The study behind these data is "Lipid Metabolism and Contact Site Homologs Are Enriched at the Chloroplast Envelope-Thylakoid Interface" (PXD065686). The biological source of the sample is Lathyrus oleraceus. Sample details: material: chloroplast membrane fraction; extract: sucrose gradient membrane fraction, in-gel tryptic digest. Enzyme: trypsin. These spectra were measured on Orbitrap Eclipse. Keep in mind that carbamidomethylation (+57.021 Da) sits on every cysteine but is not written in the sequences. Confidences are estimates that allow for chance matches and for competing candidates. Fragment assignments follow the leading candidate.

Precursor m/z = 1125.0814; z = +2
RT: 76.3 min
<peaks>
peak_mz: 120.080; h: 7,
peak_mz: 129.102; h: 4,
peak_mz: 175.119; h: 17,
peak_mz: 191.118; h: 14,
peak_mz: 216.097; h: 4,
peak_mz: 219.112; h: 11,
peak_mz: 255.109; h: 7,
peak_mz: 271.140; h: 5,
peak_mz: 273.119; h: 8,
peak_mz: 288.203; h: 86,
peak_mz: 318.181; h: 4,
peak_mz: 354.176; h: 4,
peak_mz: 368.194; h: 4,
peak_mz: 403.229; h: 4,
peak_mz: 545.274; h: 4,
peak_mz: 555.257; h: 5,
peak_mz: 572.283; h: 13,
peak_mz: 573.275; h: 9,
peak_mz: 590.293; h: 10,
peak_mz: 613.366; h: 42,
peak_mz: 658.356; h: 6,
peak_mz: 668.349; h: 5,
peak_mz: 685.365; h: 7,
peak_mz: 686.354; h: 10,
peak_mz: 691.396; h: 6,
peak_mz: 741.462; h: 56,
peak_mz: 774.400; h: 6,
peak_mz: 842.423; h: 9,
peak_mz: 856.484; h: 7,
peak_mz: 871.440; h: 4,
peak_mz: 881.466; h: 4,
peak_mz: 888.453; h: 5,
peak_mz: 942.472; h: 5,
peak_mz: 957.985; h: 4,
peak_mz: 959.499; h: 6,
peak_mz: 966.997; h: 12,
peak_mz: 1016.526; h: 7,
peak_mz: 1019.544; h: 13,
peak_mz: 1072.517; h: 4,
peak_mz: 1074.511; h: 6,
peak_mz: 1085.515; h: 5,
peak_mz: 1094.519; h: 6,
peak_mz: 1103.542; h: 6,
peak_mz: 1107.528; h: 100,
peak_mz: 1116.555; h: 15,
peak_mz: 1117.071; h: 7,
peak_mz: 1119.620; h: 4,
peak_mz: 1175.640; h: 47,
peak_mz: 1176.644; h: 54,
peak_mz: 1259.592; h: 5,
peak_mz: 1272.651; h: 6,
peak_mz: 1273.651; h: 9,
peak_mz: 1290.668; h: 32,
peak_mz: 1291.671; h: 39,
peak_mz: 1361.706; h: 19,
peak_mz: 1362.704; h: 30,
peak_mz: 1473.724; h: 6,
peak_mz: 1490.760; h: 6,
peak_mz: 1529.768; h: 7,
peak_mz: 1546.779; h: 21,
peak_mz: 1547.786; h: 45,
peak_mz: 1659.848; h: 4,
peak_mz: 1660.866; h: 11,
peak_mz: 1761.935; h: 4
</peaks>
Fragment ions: y1 at 175.12 | y2 at 288.20 | y3 at 403.23 | y5 at 613.37 | y6 at 741.46 | y7 at 856.48 | y8 at 1019.54 | y10 at 1175.64 | y11 at 1290.67 | y12 at 1361.71 | y14 at 1546.78 | y15 at 1659.85 | b2 at 219.11 | b3 at 318.18 | b6 at 590.29 | b9 at 888.45 | b10 at 959.50 | b11 at 1074.51 | y11-H2O at 1272.65 | y11-NH3 at 1273.65 | y14-NH3 at 1529.77 | y18-NH3 2+ at 957.99 | b6-H2O at 572.28 | b7-H2O at 685.37 | b7-NH3 at 686.35 | b9-NH3 at 871.44 | b10-NH3 at 942.47 | a2 at 191.12 | precursor-NH3 2+ at 1116.56 | int NT at 216.10 | int GNT-H2O at 255.11 | int VGN at 271.14 | int GNT at 273.12 | imm. F at 120.08 | y10 isotope at 1176.64 | y11 isotope at 1291.67 | y12 isotope at 1362.70
Peptide: AFVGNTIGQAN[+0.9840]GVYDKPLDLR
Reliability: near certain, 99%
Could also be: -
Modifications: deamidation on N11
Calculated mass: 2248.1488 Da
Mass error: -0.2 ppm
Explained intensity: 68%
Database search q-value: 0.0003
Organism: Pisum sativum
Precursor neutral mass: 2248.148 Da
Residues the ladder does not order: A1-F2, G4-T6, G8-Q9, G12-V13, P17-L18